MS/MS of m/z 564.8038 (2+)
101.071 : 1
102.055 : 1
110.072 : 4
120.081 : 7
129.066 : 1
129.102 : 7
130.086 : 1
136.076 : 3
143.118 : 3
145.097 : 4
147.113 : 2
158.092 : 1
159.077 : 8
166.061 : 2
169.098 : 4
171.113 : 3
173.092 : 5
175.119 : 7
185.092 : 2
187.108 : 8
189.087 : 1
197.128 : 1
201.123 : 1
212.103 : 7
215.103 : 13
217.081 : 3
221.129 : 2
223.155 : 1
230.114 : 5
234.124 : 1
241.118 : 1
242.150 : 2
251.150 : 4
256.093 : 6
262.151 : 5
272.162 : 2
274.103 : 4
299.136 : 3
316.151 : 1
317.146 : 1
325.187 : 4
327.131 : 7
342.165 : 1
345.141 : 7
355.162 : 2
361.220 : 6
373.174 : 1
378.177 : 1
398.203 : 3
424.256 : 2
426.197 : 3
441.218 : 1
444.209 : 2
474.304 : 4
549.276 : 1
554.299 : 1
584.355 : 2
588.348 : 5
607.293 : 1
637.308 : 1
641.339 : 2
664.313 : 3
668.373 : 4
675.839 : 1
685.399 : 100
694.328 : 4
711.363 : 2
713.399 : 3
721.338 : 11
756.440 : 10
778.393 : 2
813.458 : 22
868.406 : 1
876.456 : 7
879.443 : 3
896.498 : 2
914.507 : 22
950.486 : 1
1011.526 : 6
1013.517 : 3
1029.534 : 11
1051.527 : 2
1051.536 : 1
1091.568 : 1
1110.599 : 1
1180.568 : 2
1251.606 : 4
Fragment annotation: 175.119: y1 | 262.151: y2 | 361.220: y3 | 474.304: y4 | 588.348: y5 | 685.399: y6 | 756.440: y7 | 813.458: y8 | 914.507: y9 | 1029.534: y10 | 215.103: b2 | 316.151: b3 | 373.174: b4 | 444.209: b5 | 158.092: y1-NH3 | 668.373: y6-NH3 | 896.498: y9-H2O | 1011.526: y10-H2O | 355.162: b4-H2O | 426.197: b5-H2O | 187.108: a2 | 101.071: int(GA-CO) | 129.066: int(GA) | 159.077: int(TG) | 169.098: int(AP) | 189.087: int(DT-CO) | 212.103: int(PN) | 217.081: int(DT) | 230.114: int(TGA) | 256.093: int(DTG-H2O) | 274.103: int(DTG) | 325.187: int(PNI) | 345.141: int(DTGA) | 424.256: int(PNIV)
First choice: VDTGAPNIVSR, high, 99%
Chemical formula: C47H81N15O17 | Bonds covered: 10 of 10 | Organism: Trypanosoma brucei | Observed mass: 1127.593 Da

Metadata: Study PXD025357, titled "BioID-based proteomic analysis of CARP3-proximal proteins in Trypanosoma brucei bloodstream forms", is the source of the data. The specimen is from Trypanosoma brucei. Proteolysis: trypsin. The instrument was Q Exactive. Charge deconvolution was applied to those fragments whose charge was readable.